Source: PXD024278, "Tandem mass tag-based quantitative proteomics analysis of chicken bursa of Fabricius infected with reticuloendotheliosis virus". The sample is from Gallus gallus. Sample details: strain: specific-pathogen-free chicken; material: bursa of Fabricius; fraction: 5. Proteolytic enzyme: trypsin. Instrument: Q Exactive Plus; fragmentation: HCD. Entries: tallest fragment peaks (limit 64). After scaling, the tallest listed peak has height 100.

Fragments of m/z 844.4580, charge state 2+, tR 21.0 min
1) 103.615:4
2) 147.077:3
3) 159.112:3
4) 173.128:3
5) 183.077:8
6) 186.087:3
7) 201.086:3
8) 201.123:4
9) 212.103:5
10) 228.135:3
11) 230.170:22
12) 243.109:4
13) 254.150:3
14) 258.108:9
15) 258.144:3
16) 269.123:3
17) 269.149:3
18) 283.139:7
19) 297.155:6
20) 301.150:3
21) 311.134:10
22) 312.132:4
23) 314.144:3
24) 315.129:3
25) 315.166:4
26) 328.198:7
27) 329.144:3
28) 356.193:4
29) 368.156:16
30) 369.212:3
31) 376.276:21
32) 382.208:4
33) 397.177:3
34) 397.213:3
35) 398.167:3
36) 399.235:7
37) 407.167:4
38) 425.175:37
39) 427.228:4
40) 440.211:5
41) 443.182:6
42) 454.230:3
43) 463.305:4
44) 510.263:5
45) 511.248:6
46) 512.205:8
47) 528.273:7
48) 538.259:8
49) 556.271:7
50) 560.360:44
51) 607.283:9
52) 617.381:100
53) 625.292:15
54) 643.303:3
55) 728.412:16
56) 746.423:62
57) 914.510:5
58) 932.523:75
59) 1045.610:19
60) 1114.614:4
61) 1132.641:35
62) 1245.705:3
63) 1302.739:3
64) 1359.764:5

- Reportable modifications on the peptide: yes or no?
  Yes, list a TMT 6/10/11-plex tag on K16.

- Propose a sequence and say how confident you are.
    EAGAGGLSISVEGPSK(tmt)	high

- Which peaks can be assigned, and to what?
  - 173.128: int. LS-CO
- 183.077: b2-H2O
- 186.087: int. GAG
- 201.086: b2
- 201.123: int. LS
- 228.135: int. GGL
- 230.170: tag ion
- 243.109: int. GAGG
- 258.108: b3
- 258.144: int. GLS
- 301.150: a4
- 311.134: b4-H2O
- 315.166: int. GGLS
- 329.144: b4
- 368.156: b5-H2O
- 376.276: y1
- 425.175: b6-H2O
- 463.305: y2
- 528.273: a7
- 538.259: b7-H2O
- 556.271: b7
- 560.360: y3
- 617.381: y4
- 625.292: b8-H2O
- 643.303: b8
- 728.412: y5-H2O
- 746.423: y5
- 914.510: y7-H2O
- 932.523: y7
- 1045.610: y8
- 1132.641: y9
- 1302.739: y11
- 1359.764: y12

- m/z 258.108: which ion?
  The peak at m/z 258.108 is b3: the first 3 residues (EAG), charge 1+.

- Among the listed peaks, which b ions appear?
  b2, b3, b4, b7 and b8.

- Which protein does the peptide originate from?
  Filamin (Q90WF1), residues 2214 to 2229 (other genes whose proteins hold it: 1).

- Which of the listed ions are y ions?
  y1, y2, y3, y4, y5, y7, y8, y9, y11 and y12.